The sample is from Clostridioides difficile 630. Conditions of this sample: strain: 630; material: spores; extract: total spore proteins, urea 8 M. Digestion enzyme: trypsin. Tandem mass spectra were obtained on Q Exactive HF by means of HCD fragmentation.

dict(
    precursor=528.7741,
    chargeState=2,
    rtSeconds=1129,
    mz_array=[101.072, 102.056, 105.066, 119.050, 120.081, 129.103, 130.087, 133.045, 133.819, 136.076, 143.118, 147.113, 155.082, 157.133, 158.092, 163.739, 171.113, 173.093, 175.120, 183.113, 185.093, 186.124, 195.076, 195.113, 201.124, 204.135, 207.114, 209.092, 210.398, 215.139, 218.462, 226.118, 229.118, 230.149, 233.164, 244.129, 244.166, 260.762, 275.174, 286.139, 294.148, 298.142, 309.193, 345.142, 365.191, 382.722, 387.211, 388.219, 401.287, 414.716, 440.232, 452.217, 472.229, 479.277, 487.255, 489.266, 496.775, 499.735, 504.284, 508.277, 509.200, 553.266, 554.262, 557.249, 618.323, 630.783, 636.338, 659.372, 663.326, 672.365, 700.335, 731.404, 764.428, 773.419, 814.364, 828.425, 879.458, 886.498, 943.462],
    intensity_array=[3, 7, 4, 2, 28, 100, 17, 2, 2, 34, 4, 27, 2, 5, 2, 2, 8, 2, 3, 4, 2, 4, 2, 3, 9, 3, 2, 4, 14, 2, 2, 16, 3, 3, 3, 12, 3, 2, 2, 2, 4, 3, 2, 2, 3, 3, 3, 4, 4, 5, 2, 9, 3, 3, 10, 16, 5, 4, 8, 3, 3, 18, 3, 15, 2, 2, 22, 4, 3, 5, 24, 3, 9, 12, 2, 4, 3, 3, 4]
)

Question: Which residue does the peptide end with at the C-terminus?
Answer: Residue: lysine (K).

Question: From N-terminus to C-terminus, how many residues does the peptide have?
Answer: Length: 9 residues.

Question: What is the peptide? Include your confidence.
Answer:
1. LDKFTSAM[Oxidation]K (99%)

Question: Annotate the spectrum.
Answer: 120.081 is imm F, 129.103 is y1-H2O+, 130.087 is y1-NH3+, 147.113 is y1+, 201.124 is a2+, 229.118 is b2+, 230.149 is y2-CH4SO+, 244.129 is b4-NH3++, 294.148 is y2+, 365.191 is y3+, 382.722 is y7-CH4SO++, 388.219 is y4-CH4SO+, 414.716 is y7++, 440.232 is y8-CH4SO++, 452.217 is y4+, 472.229 is y8++, 487.255 is b4-NH3+, 489.266 is y5-CH4SO+, 496.775 is precursor-CH4SO++, 504.284 is b4+, 553.266 is y5+, 636.338 is y6-CH4SO+, 700.335 is y6+, 764.428 is y7-CH4SO+, 828.425 is y7+, 879.458 is y8-CH4SO+, 943.462 is y8+